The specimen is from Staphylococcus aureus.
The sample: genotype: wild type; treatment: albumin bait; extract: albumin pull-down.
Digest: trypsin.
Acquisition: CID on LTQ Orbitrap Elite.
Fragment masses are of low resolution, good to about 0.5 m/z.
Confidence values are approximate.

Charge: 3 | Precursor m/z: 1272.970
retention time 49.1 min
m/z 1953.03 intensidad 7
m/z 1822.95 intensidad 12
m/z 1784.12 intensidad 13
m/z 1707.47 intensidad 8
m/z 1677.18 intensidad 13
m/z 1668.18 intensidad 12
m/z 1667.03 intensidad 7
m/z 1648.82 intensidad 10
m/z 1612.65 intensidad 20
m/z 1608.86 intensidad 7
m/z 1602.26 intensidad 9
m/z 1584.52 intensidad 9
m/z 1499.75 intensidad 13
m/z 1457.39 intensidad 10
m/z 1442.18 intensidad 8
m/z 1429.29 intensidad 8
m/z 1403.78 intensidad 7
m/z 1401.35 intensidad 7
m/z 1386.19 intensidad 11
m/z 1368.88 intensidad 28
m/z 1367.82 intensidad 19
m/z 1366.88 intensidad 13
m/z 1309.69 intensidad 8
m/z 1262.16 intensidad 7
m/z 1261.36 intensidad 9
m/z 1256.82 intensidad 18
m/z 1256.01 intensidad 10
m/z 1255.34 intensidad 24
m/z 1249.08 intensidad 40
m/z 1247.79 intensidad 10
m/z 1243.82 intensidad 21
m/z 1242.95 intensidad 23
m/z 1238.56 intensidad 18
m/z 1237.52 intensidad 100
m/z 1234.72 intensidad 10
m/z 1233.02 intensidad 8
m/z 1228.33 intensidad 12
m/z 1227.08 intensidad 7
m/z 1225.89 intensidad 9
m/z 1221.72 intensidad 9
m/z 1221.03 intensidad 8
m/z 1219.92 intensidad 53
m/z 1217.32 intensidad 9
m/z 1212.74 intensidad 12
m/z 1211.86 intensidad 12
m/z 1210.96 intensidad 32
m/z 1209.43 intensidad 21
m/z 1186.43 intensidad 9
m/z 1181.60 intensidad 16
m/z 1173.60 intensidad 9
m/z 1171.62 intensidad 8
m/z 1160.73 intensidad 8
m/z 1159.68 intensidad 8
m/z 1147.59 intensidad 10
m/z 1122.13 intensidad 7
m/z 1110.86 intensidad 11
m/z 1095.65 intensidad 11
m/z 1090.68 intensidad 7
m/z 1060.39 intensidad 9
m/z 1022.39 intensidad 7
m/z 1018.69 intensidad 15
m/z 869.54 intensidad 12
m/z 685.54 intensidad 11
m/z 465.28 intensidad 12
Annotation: 685.54 -> y6 | 1018.69 -> y9 +GFQ(deam) | 1181.60 -> y10 +Y | 1367.82 -> y12 +GE | 1608.86 -> y14 +KL | 869.54 -> y15++ +E | 1386.19 -> y23++ | 1499.75 -> y25++ +NL | 1612.65 -> y27++ +PQ | 1677.18 -> y28++ +E | 1784.12 -> y30++ +VD | 465.28 -> b4 | 1159.68 -> b10 | 1225.89 -> b20++ | 1256.82 -> y21-H2O++ | 1309.69 -> b22-H2O++
Leading candidate: HLVDEPQNLIKQNC(cam)DQFEKLGEYGFQ(deam)NALIVR 0.60; HLVDEPQNLIKQNC(cam)DQFEKLGEYGFQN(deam)ALIVR 0.20
The site of the modification is ambiguous.
Neutral mass: 3815.888 Da